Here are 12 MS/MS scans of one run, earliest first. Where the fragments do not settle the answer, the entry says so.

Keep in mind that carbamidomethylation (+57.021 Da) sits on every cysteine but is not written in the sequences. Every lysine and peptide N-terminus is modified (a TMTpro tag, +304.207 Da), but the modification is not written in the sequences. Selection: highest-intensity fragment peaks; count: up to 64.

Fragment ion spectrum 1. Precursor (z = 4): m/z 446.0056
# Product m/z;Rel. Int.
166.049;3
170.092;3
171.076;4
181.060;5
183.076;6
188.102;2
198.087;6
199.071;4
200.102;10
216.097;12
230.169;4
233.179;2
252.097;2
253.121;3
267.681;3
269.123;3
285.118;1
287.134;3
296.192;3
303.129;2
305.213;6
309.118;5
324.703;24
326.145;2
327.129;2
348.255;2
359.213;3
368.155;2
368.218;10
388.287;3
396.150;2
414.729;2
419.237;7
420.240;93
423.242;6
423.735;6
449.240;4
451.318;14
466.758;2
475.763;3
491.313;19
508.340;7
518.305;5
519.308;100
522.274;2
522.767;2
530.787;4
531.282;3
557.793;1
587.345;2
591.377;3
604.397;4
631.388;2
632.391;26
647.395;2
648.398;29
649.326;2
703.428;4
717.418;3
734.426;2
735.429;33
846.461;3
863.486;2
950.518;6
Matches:
- DVIAQSQSGT[Dehydrated]GK (prob. 90%)
Intensity explained: 84%
Marked peaks: internal-QS-CO at 188.102, internal-GT[Dehydrated]G at 198.087, internal-AQ at 200.102, internal-QS at 216.097, internal-AQS-H2O at 269.123, internal-SGT[Dehydrated]G at 285.118, internal-AQS at 287.134, y3++ at 296.192, internal-SQS at 303.129, cleaved tag at 305.213, y4++ at 324.703, y5-H2O++ at 359.213, y5++ at 368.218, b1+ at 420.240, y6-H2O++ at 423.242, y6-NH3++ at 423.735, y1+ at 451.318, y7-H2O++ at 466.758, y7++ at 475.763, a2+ at 491.313, y2+ at 508.340, b2+ at 519.308, y8-H2O++ at 530.787, y8-NH3++ at 531.282, y3+ at 591.377, a3+ at 604.397, b3+ at 632.391, y4+ at 648.398, b4+ at 703.428, y5-H2O+ at 717.418, y5+ at 735.429, y6-NH3+ at 846.461, y6+ at 863.486, y7+ at 950.518

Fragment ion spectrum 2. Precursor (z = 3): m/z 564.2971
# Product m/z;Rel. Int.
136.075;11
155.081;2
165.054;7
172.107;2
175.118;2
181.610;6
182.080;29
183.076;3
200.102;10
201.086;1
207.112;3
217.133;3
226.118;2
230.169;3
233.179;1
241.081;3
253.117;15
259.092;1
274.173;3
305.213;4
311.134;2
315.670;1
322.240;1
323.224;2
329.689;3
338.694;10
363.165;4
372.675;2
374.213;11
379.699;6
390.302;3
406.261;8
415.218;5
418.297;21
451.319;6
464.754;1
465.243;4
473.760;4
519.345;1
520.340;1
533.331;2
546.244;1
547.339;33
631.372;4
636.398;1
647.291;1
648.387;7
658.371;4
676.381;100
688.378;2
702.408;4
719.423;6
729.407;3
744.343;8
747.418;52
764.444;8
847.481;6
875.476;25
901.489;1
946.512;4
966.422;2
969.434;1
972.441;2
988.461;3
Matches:
- TPQAPFPTCPNR selected as M+1 (prob. 75%)
Marked peaks: y1+ at 175.118, cleaved tag at 305.213, y6++ at 372.675, b1+ at 406.261, y4+ at 546.244, b3+ at 631.372, y5+ at 647.291, b4+ at 702.408, y6+ at 744.343, y8+ at 988.461

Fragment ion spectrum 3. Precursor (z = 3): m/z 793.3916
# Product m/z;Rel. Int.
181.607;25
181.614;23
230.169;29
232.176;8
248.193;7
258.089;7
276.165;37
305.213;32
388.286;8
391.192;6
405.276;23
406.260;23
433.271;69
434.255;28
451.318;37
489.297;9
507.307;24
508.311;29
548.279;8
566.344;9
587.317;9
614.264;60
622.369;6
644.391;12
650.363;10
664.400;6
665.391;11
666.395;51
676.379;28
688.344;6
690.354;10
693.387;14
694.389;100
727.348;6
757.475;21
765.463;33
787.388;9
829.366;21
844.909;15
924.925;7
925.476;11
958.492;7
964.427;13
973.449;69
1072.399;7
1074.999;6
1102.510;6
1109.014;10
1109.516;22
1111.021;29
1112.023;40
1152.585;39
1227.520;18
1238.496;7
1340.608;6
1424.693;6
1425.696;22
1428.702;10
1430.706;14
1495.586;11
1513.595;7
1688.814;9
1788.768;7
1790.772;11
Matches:
- QPCPSESDIITEEDK with a sodium ion in place of a proton (+21.982 Da) (unlocalised) (prob. 90%)
Marked peaks: cleaved tag at 305.213, a1+ at 405.276, b1+ at 433.271, y1+ at 451.318, y2+ at 566.344, y9++ at 688.344, b3+ at 690.354, p-H2O+++ at 787.388, y12++ at 844.909, y13++ at 924.925, y5+ at 925.476, y14++ at 973.449, b8+ at 1227.520, b9+ at 1340.608, y12+ at 1688.814

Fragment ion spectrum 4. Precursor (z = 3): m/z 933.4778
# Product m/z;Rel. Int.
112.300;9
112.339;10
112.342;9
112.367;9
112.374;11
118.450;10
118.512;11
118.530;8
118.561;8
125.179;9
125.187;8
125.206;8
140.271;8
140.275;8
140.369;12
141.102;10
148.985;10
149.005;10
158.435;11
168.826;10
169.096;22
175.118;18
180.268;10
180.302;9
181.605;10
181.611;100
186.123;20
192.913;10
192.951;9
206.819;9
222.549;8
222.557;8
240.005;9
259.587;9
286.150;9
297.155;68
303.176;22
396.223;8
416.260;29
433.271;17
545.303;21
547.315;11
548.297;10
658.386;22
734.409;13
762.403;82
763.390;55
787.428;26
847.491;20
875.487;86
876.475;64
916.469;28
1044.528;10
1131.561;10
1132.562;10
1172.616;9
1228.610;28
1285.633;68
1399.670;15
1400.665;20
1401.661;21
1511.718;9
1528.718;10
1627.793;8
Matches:
- QNSQLPAQVQN[Deamidated]GPSQEELEIQR (prob. 95%)
Intensity explained: 56%
Marked peaks: internal-PA-CO at 141.102, internal-PA at 169.096, y1+ at 175.118, y2-NH3+ at 286.150, internal-PAQ at 297.155, y2+ at 303.176, internal-PAQV at 396.223, y3+ at 416.260, b1+ at 433.271, y4+ at 545.303, b2+ at 547.315, y5+ at 658.386, a4+ at 734.409, b4+ at 762.403, y6+ at 787.428, a5+ at 847.491, b5+ at 875.487, y7+ at 916.469, y8+ at 1044.528, y9+ at 1131.561, y9+ 13C at 1132.562, y10+ at 1228.610, y11+ at 1285.633, y12+ at 1400.665, y12+ 13C at 1401.661, y13+ at 1528.718, y14+ at 1627.793

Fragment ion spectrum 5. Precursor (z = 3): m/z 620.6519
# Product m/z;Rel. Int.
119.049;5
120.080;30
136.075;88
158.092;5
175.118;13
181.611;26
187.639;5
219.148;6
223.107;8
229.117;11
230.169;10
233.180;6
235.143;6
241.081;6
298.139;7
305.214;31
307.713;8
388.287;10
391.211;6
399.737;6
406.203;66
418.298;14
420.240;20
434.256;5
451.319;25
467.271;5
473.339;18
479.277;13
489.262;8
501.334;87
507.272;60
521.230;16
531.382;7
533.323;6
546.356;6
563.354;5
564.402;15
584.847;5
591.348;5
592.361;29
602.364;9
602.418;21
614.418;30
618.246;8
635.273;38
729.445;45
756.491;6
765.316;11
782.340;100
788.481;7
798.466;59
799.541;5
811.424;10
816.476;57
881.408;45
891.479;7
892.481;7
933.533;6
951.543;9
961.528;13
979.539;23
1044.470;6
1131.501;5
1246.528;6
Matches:
- PVLDSYVFNDGSSR (prob. 99%)
Intensity explained: 67%
Marked peaks: F immonium at 120.080, Y immonium at 136.075, y1-NH3+ at 158.092, y1+ at 175.118, internal-LD at 229.117, cleaved tag at 305.214, y4+ at 406.203, a2+ at 473.339, b2+ at 501.334, y5+ at 521.230, b3+ at 614.418, y6-NH3+ at 618.246, y6+ at 635.273, b4+ at 729.445, y7-NH3+ at 765.316, y7+ at 782.340, a5+ at 788.481, b5-H2O+ at 798.466, b5+ at 816.476, y8+ at 881.408, a6+ at 951.543, b6-H2O+ at 961.528, b6+ at 979.539, y9+ at 1044.470, y10+ at 1131.501, y11+ at 1246.528

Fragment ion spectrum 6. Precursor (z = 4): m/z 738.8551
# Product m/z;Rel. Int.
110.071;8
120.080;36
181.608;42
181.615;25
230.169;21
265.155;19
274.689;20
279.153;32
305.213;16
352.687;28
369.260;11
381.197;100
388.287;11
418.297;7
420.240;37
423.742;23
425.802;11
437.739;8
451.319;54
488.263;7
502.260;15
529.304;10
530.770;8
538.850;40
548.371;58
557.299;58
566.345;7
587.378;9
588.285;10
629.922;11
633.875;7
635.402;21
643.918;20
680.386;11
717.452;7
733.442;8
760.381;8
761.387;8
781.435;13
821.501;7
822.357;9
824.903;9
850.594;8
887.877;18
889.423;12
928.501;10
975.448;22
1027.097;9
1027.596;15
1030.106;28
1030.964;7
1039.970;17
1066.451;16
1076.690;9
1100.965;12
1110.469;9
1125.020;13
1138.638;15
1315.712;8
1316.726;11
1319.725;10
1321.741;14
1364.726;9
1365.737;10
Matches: unknown

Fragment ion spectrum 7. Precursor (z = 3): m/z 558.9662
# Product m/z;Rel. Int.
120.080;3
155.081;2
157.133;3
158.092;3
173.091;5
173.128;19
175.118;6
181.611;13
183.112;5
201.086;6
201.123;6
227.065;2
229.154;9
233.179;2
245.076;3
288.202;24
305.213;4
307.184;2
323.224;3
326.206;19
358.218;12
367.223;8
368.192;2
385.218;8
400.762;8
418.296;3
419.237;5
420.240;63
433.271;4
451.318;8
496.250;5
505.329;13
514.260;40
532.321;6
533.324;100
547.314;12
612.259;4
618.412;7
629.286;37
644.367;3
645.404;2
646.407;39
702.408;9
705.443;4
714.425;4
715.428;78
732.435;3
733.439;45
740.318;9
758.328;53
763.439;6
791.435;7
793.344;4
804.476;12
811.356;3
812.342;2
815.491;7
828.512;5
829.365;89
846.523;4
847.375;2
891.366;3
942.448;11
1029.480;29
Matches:
- DIISIAEDED[Dehydrated]LR (prob. 90%)
Intensity explained: 80%
Marked peaks: y1-NH3+ at 158.092, internal-AE-CO at 173.091, internal-IS-CO at 173.128, y1+ at 175.118, internal-IS-H2O at 183.112, internal-AE at 201.086, internal-IS at 201.123, internal-ED[Dehydrated] at 227.065, internal-ED at 245.076, y2+ at 288.202, cleaved tag at 305.213, y3-NH3+ at 368.192, y3+ at 385.218, b1+ at 420.240, y4-H2O+ at 496.250, a2+ at 505.329, y4+ at 514.260, b2+ at 533.324, y5-NH3+ at 612.259, a3+ at 618.412, y5+ at 629.286, b3+ at 646.407, a4+ at 705.443, b4-H2O+ at 715.428, b4+ at 733.439, y6-H2O+ at 740.318, y6+ at 758.328, y7-H2O+ at 811.356, y7-NH3+ at 812.342, b5-H2O+ at 828.512, y7+ at 829.365, b5+ at 846.523, y8+ at 942.448, y9+ at 1029.480

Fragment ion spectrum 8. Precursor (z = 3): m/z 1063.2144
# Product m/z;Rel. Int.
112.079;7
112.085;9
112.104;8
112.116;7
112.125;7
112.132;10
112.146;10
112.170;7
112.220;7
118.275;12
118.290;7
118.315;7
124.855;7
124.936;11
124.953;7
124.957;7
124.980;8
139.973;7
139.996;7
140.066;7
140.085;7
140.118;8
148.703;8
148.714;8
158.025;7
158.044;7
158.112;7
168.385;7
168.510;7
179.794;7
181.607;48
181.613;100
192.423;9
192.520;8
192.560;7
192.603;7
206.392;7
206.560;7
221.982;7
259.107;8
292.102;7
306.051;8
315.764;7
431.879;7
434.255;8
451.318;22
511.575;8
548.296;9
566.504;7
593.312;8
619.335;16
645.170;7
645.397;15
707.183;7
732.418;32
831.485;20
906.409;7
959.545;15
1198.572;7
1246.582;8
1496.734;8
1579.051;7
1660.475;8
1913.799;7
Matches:
- ENALVQMADGNQAQLAMSHLN[Deamidated]GHK selected as M+1 (prob. 70%)
- ENALVQMADGN[Deamidated]QAQLAMSHLNGHK selected as M+1 (prob. 10%)
Marked peaks (top candidate): b1+ at 434.255, y1+ at 451.318, b2+ at 548.296, b3+ at 619.335, y3+ at 645.397, b4+ at 732.418, b5+ at 831.485, b6+ at 959.545

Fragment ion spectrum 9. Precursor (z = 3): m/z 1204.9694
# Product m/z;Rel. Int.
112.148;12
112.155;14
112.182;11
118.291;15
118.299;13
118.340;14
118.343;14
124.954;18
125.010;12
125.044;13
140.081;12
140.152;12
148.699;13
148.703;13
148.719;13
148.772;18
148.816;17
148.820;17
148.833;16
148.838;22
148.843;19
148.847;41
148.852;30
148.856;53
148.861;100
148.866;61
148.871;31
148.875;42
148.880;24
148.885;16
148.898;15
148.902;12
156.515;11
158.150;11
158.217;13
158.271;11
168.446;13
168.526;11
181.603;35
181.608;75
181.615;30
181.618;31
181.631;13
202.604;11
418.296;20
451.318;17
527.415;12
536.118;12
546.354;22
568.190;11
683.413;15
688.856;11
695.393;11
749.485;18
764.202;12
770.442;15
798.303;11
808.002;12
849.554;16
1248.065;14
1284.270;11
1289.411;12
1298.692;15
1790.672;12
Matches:
- IQHSITAQDHQ[Deamidated]PTPDSCIISMVVGQLK (prob. 55%)
- IQHSITAQDHQPTPDSCIISMVVGQLK selected as M+1 (prob. 20%)
The extra dalton could be deamidation or an isotope peak.
Marked peaks (top candidate): b1+ at 418.296, y1+ at 451.318, b2+ at 546.354, b3+ at 683.413, y4+ at 749.485, b4+ at 770.442, b9+ at 1298.692

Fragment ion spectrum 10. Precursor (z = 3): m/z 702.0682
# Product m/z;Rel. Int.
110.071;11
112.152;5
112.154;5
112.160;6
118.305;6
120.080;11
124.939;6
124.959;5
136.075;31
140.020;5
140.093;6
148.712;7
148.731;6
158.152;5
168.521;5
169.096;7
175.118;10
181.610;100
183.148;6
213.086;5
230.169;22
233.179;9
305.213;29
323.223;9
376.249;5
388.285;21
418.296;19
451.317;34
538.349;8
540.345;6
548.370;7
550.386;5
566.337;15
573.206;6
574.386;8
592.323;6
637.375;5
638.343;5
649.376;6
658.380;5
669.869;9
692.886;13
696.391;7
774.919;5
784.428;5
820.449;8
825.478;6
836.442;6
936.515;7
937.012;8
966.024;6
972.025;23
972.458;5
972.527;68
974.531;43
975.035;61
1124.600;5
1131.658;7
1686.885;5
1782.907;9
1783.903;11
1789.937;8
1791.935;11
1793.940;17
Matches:
- LCLELLNVGVESK, carrying a sodium ion in place of a proton (+21.982 Da) at an undetermined site (prob. 25%)
Marked peaks: cleaved tag at 305.213, b1+ at 418.296, y1+ at 451.317, y2+ at 538.349, p-NH3+++ at 696.391, b4+ at 820.449, y12+ at 1686.885

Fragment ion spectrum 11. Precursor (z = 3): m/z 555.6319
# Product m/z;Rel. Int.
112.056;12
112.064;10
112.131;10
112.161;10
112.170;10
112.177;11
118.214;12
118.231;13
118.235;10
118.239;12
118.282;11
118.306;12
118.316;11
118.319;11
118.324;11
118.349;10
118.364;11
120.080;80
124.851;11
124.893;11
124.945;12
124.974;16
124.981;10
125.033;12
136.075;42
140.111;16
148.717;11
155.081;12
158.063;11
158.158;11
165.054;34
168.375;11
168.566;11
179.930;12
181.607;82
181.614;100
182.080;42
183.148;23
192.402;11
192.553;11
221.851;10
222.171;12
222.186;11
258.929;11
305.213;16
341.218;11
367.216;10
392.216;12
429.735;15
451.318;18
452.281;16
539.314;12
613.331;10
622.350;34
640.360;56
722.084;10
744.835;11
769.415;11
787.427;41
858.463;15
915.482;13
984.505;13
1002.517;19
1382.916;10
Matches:
- FSTFAGSITGPLY (prob. 99%)
Intensity explained: 36%; Termini: one end was not made by the enzyme
Marked peaks: F immonium at 120.080, Y immonium at 136.075, y1+ at 182.080, cleaved tag at 305.213, y3+ at 392.216, b1+ at 452.281, b2+ at 539.314, b3-H2O+ at 622.350, b3+ at 640.360, b4-H2O+ at 769.415, b4+ at 787.427, b5+ at 858.463, b6+ at 915.482, b7-H2O+ at 984.505, b7+ at 1002.517

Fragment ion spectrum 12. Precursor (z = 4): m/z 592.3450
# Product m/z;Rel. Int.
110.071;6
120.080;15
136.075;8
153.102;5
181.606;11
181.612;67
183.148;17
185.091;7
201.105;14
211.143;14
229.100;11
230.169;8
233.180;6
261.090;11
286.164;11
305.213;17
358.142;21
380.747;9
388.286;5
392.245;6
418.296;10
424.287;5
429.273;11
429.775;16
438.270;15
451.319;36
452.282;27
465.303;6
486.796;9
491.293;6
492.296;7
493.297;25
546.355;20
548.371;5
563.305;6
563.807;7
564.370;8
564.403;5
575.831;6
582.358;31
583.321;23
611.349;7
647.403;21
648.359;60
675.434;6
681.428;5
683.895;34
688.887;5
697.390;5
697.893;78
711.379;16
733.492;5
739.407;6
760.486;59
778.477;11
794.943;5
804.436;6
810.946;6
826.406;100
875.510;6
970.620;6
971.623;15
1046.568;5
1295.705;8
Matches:
- LGSIAEIDLGVPPPVMK with a sodium ion in place of a proton (+21.982 Da); the site is not settled (prob. 40%)
Marked peaks: cleaved tag at 305.213, b1+ at 418.296, y5++ at 438.270, y1+ at 451.319, y6++ at 486.796, y2+ at 582.358, b4+ at 675.434, y3+ at 681.428, y4+ at 778.477, y12++ at 810.946, b6+ at 875.510, b10+ at 1295.705

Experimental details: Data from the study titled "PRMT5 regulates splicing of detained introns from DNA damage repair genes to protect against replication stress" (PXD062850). Derived from Homo sapiens. Peptides were produced with trypsin as the protease. Data were collected with HCD fragmentation on Orbitrap Eclipse.